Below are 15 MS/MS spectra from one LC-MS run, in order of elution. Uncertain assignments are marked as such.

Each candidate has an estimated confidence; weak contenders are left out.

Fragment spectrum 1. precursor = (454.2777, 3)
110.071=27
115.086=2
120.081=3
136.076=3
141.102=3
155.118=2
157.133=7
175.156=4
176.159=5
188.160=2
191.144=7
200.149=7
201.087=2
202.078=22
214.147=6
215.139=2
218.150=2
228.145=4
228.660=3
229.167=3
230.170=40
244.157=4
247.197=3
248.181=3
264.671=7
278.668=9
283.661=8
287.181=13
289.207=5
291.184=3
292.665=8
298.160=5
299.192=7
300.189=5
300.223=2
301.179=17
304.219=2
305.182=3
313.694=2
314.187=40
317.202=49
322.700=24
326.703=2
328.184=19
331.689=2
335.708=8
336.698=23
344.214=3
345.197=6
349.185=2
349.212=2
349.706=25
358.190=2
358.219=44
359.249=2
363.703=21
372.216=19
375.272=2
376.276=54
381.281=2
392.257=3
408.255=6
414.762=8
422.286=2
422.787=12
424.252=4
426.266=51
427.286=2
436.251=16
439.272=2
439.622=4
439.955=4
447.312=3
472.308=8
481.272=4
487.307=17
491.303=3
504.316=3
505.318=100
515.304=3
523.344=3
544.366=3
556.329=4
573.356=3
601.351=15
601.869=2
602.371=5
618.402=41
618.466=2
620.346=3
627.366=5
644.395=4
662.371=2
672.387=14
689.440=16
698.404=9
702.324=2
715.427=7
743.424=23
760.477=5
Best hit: GQK(+229.16)EAIEK(+229.16)
Estimated confidence: highly likely
Peak annotations:
intact tag	230.170
y2-H2O++	244.157
b4-NH3++	328.184
b4++	336.698
y1-NH3	359.249
b5-NH3++	363.703
b5++	372.216
y1	376.276
y2-H2O	487.307
y2	505.318
y3	618.402
a4	644.395
b4	672.387
y4	689.440
a5	715.427
b5	743.424

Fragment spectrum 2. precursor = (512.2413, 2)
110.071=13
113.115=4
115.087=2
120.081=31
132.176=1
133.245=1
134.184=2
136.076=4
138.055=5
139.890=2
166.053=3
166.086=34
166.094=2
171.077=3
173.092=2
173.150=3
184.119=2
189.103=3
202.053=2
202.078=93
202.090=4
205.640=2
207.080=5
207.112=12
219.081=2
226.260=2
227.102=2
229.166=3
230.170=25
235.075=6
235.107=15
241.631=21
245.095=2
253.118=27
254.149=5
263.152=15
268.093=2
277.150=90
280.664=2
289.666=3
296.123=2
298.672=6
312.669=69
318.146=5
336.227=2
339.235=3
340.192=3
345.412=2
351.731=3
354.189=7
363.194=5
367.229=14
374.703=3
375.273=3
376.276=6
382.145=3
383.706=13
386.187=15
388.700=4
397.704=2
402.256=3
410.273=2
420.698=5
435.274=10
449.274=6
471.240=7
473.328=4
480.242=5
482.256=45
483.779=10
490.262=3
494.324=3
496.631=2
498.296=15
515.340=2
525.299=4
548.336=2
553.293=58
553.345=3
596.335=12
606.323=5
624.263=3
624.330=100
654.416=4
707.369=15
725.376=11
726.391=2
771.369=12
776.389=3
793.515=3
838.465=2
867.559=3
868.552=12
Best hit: (+229.16)-HDAAM(+15.99)SF
Estimated confidence: almost certain
Peak annotations:
H immonium	110.071
F immonium	120.081
y1	166.086
int(M(+15.99)S-CO)	207.080
int(AM(+15.99))	219.081
intact tag	230.170
int(M(+15.99)S)	235.075
y2-H2O	235.107
y2	253.118
b4++	312.669
a1	339.235
b1	367.229
y3-H2O	382.145
b5++	386.187
b6-H2O++	420.698
precursor-CH4SO++	480.242
b2	482.256
a3	525.299
b3	553.293
a4	596.335
b4-H2O	606.323
b4	624.330
b5-CH4SO	707.369
b5	771.369

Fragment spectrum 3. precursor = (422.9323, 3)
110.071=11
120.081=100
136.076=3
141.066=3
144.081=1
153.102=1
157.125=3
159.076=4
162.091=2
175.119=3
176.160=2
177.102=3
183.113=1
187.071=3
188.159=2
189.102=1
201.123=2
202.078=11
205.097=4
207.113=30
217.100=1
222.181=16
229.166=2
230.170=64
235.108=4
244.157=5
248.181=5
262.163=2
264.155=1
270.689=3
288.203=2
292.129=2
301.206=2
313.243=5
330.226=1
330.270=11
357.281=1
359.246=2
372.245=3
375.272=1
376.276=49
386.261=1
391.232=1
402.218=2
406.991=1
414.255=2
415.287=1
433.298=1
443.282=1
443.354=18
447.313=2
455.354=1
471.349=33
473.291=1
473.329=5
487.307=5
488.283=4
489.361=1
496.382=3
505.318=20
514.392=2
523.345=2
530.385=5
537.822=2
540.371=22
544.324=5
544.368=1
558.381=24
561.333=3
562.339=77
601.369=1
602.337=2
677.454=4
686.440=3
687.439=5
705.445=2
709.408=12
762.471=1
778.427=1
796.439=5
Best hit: K(+229.16)ISFGEK(+229.16)
Estimated confidence: more likely than not
Other candidates: (+229.16)-KISFGEK(+229.16), less likely
The site of the modification is ambiguous.
Peak annotations for the leading candidate:
F immonium	120.081
int(GE-CO)	159.076
int(FG-CO)	177.102
int(IS-H2O)	183.113
int(GE)	187.071
int(IS)	201.123
int(FG)	205.097
int(SF-CO)	207.113
intact tag	230.170
int(SF)	235.108
y2-H2O++	244.157
b3-H2O++	270.689
int(SFG)	292.129
a1	330.270
y1-NH3	359.246
y1	376.276
a2	443.354
b2	471.349
y2-H2O	487.307
y2	505.318
a3	530.385
b3-H2O	540.371
y3-H2O	544.324
b3	558.381
y3	562.339
a4	677.454
b4-H2O	687.439
b4	705.445
y4	709.408
b5	762.471
y5-H2O	778.427
y5	796.439

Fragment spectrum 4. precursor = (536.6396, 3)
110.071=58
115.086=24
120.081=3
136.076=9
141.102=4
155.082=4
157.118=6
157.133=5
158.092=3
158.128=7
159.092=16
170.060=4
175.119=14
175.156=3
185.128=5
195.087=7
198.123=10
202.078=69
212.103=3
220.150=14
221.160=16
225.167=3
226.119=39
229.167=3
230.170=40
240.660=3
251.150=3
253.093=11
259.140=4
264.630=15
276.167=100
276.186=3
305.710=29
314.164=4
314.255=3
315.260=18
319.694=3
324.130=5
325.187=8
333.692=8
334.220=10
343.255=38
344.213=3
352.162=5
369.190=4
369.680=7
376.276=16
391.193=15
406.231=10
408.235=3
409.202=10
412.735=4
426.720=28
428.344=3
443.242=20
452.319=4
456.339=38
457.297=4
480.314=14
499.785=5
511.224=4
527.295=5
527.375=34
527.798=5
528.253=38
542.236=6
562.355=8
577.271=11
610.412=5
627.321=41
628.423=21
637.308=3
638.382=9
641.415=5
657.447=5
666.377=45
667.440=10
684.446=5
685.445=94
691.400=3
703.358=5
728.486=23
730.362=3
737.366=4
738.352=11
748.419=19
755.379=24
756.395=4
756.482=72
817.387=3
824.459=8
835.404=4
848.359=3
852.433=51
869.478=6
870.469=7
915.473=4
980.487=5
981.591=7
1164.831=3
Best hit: (+229.16)-LIATGAPQVHDTR
Estimated confidence: almost certain
Peak annotations:
H immonium	110.071
int(IA-CO)	157.133
y1-NH3	158.092
y1	175.119
int(IA)	185.128
int(PQ-CO)	198.123
int(PQ)	226.119
intact tag	230.170
int(HD)	253.093
y2-NH3	259.140
y4++	264.630
y2	276.167
y5++	314.164
a1	315.260
int(PQV)	325.187
b1	343.255
int(VHD)	352.162
y6-H2O++	369.190
y6-NH3++	369.680
y3	391.193
y7++	426.720
a2	428.344
b2	456.339
y4-NH3	511.224
b3	527.375
y4	528.253
int(PQVHD)	577.271
b4-H2O	610.412
y5	627.321
b4	628.423
a5	657.447
b5-H2O	667.440
b5	685.445
a6	728.486
y6-H2O	737.366
y6-NH3	738.352
y6	755.379
b6	756.482
y7-NH3	835.404
y7	852.433
y9	980.487
b8	981.591

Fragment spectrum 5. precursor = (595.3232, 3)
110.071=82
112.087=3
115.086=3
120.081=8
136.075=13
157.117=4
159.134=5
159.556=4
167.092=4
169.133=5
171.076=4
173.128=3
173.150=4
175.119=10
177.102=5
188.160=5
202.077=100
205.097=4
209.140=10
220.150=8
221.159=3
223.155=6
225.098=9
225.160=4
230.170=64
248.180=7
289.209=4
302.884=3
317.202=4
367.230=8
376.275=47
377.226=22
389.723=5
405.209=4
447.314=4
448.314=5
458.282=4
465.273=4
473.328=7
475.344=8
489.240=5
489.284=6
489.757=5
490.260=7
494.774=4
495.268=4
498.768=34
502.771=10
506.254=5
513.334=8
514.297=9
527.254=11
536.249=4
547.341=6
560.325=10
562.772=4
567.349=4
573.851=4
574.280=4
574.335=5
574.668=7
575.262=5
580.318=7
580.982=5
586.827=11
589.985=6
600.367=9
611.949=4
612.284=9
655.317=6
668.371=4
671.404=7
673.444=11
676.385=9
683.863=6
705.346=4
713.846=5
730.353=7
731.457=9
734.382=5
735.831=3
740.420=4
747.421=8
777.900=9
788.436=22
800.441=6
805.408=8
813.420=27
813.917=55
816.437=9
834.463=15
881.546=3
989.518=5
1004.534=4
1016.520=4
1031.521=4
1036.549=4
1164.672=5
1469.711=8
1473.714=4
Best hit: (+229.16)-STAAIDQDAANVK(+229.16) and a sodium ion in place of a proton (+21.982 Da), position not fixed by the fragments
Estimated confidence: highly likely
Peak annotations:
intact tag	230.170
a1	289.209
b1	317.202
y1	376.275
y2	475.344
b3	489.284
y7-H2O++	489.757
y7-NH3++	490.260
y7++	498.768
b4	560.325
y11++	683.863
y5	731.457
y12++	734.382
b6	788.436

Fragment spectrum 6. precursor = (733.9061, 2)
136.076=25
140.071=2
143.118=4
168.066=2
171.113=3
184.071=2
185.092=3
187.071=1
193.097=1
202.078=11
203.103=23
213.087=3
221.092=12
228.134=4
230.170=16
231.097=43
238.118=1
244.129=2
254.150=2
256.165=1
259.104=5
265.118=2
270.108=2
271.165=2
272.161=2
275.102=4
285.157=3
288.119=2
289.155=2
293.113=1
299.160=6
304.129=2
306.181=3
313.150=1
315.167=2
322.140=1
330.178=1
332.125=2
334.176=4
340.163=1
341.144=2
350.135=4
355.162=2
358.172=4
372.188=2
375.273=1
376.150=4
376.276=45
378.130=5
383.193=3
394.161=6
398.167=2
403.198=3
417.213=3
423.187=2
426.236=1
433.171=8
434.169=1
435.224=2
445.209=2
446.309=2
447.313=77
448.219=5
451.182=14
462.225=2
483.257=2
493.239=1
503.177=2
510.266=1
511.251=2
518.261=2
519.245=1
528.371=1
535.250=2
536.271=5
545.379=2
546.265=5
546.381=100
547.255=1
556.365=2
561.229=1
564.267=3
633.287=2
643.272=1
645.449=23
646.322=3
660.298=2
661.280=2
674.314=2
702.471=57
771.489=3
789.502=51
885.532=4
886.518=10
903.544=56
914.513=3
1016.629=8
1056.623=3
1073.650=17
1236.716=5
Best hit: TEYGLNSGVVAK(+229.16)
Estimated confidence: almost certain
Peak annotations:
Y immonium	136.076
int(GL-CO)	143.118
int(GL)	171.113
int(YG-CO)	193.097
a2	203.103
b2-H2O	213.087
int(YG)	221.092
int(LN)	228.134
intact tag	230.170
b2	231.097
int(SGV)	244.129
int(GVV)	256.165
int(NSG)	259.104
int(EY-CO)	265.118
int(EY-H2O)	275.102
int(GLN)	285.157
int(EY)	293.113
int(LNS)	315.167
int(EYG-H2O)	332.125
int(YGL)	334.176
int(EYG)	350.135
int(NSGV)	358.172
int(GLNS)	372.188
b3-H2O	376.150
y1	376.276
b3	394.161
a4	423.187
b4-H2O	433.171
y2	447.313
int(YGLN)	448.219
b4	451.182
y3-H2O	528.371
a5	536.271
y3	546.381
b5	564.267
y4	645.449
b6-H2O	660.298
b6-NH3	661.280
y5	702.471
y6-H2O	771.489
y6	789.502
y7-H2O	885.532
y7-NH3	886.518
y7	903.544
y8	1016.629
y9-NH3	1056.623
y9	1073.650
y10	1236.716

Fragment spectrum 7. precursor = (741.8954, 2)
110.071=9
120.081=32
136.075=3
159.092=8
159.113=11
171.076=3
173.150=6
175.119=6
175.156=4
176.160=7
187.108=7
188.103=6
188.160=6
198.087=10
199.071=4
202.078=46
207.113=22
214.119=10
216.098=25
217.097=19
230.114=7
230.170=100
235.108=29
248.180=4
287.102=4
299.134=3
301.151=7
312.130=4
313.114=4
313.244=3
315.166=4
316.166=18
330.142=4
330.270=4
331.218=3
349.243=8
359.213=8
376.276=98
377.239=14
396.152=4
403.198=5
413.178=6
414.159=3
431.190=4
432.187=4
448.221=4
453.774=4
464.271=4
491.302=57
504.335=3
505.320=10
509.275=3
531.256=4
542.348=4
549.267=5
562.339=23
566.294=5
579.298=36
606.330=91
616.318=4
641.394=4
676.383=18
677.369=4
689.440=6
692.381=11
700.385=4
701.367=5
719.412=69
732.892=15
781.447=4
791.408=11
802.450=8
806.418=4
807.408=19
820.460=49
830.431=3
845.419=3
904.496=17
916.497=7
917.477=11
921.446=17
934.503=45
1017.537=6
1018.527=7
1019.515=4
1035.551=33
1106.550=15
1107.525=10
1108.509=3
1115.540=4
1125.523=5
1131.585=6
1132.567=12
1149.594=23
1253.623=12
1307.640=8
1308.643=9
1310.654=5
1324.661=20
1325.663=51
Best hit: (+229.16)-FSDIN(+0.98)NGEK(+229.16)
Estimated confidence: more likely than not
Other candidates: (+229.16)-FSDINN(+0.98)GEK(+229.16), less likely
The site of the modification is ambiguous.
Peak annotations for the leading candidate:
F immonium	120.081
intact tag	230.170
a1	349.243
y1	376.276
b1	377.239
b2	464.271
y2	505.320
y3	562.339
b3	579.298
y4	676.383
b4	692.381
precursor-H2O++	732.892
y5	791.408
b5	807.408
y6	904.496
b6	921.446
y7	1019.515
y8	1106.550
b8	1107.525

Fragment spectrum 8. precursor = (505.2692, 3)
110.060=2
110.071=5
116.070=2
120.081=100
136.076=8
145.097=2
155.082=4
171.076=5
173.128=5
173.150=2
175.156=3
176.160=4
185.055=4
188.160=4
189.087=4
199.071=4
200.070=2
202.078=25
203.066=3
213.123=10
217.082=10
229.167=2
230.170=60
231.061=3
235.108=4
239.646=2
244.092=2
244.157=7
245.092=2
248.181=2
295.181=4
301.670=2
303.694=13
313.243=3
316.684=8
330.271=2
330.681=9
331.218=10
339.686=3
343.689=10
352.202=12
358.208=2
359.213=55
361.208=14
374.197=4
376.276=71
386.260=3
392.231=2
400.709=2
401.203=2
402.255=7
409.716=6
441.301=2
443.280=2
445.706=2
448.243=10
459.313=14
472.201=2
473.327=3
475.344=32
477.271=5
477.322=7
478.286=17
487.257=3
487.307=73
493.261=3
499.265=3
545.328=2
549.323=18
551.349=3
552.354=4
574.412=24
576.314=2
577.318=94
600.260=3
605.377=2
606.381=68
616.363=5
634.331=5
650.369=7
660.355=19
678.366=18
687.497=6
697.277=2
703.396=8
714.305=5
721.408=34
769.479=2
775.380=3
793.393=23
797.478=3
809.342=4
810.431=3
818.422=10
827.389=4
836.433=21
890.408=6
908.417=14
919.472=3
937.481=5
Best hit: (+229.16)-EFATDDFT(-18.01)K(+229.16)
Estimated confidence: highly likely
Peak annotations:
F immonium	120.081
int(TD-CO)	189.087
int(TD-H2O)	199.071
int(DD-CO)	203.066
int(TD)	217.082
intact tag	230.170
int(DD)	231.061
y3-NH3++	295.181
y3++	303.694
a1	331.218
y4-H2O++	352.202
b1	359.213
y4++	361.208
y1	376.276
y5-H2O++	409.716
y2-H2O	441.301
y2	459.313
a2	478.286
precursor-H2O+++	499.265
a3	549.323
b3	577.318
y3	606.381
a4	650.369
b4-H2O	660.355
b4	678.366
y4-H2O	703.396
y4	721.408
b5-H2O	775.380
b5	793.393
y5-H2O	818.422
y5	836.433
b6-H2O	890.408
b6	908.417
y6-H2O	919.472
y6	937.481

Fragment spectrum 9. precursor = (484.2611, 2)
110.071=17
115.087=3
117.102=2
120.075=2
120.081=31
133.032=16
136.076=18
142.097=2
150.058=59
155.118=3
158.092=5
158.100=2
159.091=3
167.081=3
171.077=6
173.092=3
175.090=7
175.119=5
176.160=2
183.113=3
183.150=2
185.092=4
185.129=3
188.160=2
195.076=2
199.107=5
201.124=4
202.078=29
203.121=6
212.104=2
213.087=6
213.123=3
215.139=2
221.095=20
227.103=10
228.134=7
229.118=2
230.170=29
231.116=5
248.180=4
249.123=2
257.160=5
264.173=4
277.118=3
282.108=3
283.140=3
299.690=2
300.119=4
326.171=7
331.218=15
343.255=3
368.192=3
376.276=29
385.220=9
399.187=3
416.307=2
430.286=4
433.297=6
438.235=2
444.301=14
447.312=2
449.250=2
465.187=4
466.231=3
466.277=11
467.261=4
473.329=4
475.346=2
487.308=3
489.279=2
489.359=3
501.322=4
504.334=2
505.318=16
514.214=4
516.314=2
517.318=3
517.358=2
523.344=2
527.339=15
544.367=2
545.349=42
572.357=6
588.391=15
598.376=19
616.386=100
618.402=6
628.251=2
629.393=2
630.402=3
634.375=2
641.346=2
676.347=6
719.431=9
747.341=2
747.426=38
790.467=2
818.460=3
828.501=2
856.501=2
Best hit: (+229.16)-TLTAMAM
Estimated confidence: almost certain
Peak annotations:
y1	150.058
int(TA)	173.092
int(LT)	215.139
y2	221.095
intact tag	230.170
b1	331.218
a2	416.307
b2	444.301
a3	517.358
b3-H2O	527.339
b3	545.349
a4	588.391
b4-H2O	598.376
b4	616.386
a5	719.431
b5	747.426
a6	790.467
b6	818.460

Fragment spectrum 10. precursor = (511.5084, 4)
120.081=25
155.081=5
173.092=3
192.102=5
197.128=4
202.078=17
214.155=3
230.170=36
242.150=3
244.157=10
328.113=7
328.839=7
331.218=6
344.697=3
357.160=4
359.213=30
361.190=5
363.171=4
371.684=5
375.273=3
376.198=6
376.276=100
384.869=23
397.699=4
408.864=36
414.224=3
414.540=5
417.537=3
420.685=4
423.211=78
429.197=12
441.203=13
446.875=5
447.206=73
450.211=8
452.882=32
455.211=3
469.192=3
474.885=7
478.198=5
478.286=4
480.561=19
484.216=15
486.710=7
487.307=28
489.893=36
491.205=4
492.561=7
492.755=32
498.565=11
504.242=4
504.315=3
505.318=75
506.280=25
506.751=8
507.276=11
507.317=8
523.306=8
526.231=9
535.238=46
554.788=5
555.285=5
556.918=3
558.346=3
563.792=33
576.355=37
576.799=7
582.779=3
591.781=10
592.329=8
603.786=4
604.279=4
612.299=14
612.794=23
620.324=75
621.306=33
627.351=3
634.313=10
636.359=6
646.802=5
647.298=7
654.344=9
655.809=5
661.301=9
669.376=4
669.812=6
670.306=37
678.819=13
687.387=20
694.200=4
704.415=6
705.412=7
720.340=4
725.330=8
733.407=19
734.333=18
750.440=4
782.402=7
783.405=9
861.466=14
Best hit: (+229.16)-EFNIQIPDDQAEK(+229.16) and a calcium ion in place of two protons (+37.947 Da), position not fixed by the fragments
Estimated confidence: highly likely
Peak annotations:
F immonium	120.081
int(IQ-CO)	214.155
intact tag	230.170
int(IQ)	242.150
y2-H2O++	244.157
a1	331.218
b1	359.213
y1	376.276
y5-NH3++	420.685
y5++	429.197
y6-NH3++	478.198
a2	478.286
y6++	486.710
y2-H2O	487.307
y2	505.318
b2	506.280
y7-H2O++	526.231
y7++	535.238
y3-H2O	558.346
y3	576.355
y8-H2O++	582.779
y8++	591.781
a3	592.329
b3	620.324
y9-H2O++	646.802
y9-NH3++	647.298
y9++	655.809
y4-NH3	687.387
int(PDD(+37.95)QAE)	694.200
y4	704.415
a4	705.412
b4	733.407
b5	861.466

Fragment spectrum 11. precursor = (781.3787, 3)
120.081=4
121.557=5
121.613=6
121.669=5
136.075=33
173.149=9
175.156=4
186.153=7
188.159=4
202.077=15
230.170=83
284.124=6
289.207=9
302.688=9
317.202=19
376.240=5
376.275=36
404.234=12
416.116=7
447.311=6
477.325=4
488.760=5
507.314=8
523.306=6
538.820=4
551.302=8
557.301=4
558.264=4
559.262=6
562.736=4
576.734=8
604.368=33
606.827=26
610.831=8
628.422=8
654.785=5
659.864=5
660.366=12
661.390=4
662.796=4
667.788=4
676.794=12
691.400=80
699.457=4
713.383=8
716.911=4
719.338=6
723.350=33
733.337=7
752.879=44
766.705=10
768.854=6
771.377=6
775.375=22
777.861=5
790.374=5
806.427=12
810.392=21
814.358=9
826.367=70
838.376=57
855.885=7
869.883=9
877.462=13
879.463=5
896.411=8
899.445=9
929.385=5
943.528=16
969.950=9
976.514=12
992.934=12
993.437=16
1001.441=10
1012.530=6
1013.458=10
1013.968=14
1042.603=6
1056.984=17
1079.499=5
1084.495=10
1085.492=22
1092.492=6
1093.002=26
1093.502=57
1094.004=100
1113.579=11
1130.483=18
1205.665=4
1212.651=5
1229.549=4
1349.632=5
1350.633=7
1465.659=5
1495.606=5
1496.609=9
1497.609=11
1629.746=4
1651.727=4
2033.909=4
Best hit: no reliable match

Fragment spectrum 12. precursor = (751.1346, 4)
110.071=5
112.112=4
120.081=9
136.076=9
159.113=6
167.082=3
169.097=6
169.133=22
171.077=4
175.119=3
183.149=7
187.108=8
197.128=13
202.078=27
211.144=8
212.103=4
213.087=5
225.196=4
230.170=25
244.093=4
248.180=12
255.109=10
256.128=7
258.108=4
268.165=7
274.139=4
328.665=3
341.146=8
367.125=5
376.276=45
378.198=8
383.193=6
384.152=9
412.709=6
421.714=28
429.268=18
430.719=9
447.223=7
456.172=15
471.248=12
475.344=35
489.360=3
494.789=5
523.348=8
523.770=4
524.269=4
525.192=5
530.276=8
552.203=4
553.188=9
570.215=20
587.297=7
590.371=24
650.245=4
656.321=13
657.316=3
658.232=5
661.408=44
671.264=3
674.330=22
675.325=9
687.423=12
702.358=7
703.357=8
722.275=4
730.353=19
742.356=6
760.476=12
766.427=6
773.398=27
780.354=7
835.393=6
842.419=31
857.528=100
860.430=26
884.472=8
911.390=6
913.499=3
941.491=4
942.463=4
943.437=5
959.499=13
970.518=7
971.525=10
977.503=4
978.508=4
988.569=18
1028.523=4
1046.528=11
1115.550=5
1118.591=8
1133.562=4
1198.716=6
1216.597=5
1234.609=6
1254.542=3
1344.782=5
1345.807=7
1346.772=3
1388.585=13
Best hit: (+229.16)-NADGSVSVSSTPNQDN(+0.98)PLMPVADVK(+229.16)
Estimated confidence: about even
Other candidates: (+229.16)-NADGSVSVSSTPN(+0.98)QDNPLMPVADVK(+229.16), less likely; (+229.16)-NADGSVSVSSTPNQ(+0.98)DNPLMPVADVK(+229.16), less likely
Peak annotations for the leading candidate:
int(SV-CO)	159.113
int(SV-H2O)	169.097
int(PV-CO)	169.133
int(PL-CO)	183.149
int(SV)	187.108
int(PV)	197.128
int(PL)	211.144
int(PN)	212.103
int(N(+0.98)P)	213.087
intact tag	230.170
int(QD)	244.093
int(SVS-H2O)	256.128
int(PVA)	268.165
int(SVS)	274.139
y1	376.276
int(PVAD)	383.193
y6++	429.268
int(QDN(+0.98)P)	456.172
y2	475.344
y7++	494.789
b3	530.276
int(PNQDN(+0.98))	570.215
b4	587.297
y3	590.371
b5-H2O	656.321
y4	661.408
b5	674.330
y5	760.476
b6	773.398
b7-H2O	842.419
y6	857.528
b7	860.430
b8-H2O	941.491
b8-NH3	942.463
b8	959.499
y16++	978.508
y7	988.569
b9-H2O	1028.523
b9	1046.528
b10-H2O	1115.550
b10	1133.562
y9	1198.716
b11-H2O	1216.597
b11	1234.609

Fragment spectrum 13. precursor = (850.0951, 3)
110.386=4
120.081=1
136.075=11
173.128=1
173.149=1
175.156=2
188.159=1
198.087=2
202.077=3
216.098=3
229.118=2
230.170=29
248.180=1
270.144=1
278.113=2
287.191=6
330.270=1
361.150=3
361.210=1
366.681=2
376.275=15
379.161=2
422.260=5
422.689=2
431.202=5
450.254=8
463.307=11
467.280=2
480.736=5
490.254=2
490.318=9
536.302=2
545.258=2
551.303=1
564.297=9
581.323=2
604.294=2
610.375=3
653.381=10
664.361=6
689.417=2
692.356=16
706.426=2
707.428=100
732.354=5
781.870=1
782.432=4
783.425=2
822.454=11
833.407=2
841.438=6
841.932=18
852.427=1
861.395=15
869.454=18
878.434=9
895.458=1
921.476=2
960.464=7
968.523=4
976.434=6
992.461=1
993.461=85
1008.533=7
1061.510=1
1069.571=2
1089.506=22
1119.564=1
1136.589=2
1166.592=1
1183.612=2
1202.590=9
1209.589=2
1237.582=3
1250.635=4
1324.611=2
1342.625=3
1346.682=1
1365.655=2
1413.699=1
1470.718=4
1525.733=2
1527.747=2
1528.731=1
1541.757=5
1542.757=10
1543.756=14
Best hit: none found

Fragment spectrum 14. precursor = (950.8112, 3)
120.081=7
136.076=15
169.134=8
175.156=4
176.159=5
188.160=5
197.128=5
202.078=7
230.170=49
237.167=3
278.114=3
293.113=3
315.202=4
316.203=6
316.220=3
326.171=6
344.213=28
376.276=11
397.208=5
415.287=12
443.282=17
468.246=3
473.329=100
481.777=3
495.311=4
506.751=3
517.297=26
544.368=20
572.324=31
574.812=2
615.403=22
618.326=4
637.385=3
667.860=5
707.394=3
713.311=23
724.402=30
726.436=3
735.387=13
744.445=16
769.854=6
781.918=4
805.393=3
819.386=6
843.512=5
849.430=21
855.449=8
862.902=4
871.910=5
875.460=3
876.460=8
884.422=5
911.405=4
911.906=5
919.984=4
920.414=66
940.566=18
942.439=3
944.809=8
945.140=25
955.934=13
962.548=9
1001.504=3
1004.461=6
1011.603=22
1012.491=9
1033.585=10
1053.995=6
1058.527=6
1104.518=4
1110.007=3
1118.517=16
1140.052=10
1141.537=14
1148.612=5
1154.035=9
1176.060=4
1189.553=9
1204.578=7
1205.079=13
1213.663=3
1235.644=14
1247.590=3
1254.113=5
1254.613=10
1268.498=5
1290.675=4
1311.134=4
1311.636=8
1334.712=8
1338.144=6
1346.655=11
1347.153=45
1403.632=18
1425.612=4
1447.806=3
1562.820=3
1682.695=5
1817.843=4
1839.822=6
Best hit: unidentified

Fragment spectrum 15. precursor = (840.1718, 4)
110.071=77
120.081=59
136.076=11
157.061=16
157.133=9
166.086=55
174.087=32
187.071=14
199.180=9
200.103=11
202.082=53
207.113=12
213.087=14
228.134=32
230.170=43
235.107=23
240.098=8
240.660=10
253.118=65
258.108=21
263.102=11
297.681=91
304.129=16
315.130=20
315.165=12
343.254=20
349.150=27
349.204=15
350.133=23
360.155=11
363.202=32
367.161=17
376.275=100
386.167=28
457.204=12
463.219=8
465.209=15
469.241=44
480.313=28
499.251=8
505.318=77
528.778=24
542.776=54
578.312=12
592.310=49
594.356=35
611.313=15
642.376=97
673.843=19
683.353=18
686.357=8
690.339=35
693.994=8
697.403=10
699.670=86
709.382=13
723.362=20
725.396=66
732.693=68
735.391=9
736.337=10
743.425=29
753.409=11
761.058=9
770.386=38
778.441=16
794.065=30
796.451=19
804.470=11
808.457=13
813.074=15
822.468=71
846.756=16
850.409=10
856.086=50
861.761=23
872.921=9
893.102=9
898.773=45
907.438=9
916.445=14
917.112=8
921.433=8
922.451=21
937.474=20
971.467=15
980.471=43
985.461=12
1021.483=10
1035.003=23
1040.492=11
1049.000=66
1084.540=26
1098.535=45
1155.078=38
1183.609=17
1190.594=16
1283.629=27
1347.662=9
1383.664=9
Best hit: (+229.16)-IHNMPDFVYFNHSQHVIAGEQAIINSF
Estimated confidence: almost certain
Peak annotations:
H immonium	110.071
F immonium	120.081
Y immonium	136.076
y1	166.086
int(NS-CO)	174.087
int(GE)	187.071
int(QA)	200.103
int(NS)	202.082
int(PD)	213.087
int(IN)	228.134
intact tag	230.170
y2-H2O	235.107
int(EQ-H2O)	240.098
b2++	240.660
y2	253.118
int(EQ)	258.108
int(DF)	263.102
b3++	297.681
int(GEQ)	315.130
int(INS)	315.165
b1	343.254
y3-H2O	349.150
y3-NH3	350.133
int(PDF)	360.155
b4++	363.202
y3	367.161
int(AGEQ)	386.167
y4-NH3	463.219
b6++	469.241
b2	480.313
b7++	542.776
b8++	592.310
b3	594.356
b9++	673.843
a4	697.403
b15+++	699.670
b4	725.396
b16+++	732.693
b17+++	770.386
b18+++	794.065
b19+++	813.074
b20+++	856.086
b12++	872.921
b21+++	898.773
b13-H2O++	907.438
b13++	916.445
b22+++	922.451
b6	937.474
b14-H2O++	971.467
b14++	980.471
b15-NH3++	1040.492
b15++	1049.000
b7	1084.540
b16++	1098.535
b17++	1155.078
b8	1183.609
b18++	1190.594
b20++	1283.629
b21++	1347.662

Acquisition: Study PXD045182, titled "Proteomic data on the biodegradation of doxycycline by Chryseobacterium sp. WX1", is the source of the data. Sample origin: Chryseobacterium sp. P567. Experimental condition: strain: WX1; material: cells; time: 24 h; medium: doxycycline degradation medium. The peptides result from digestion with trypsin. Instrument and fragmentation method: Orbitrap Exploris 480, HCD.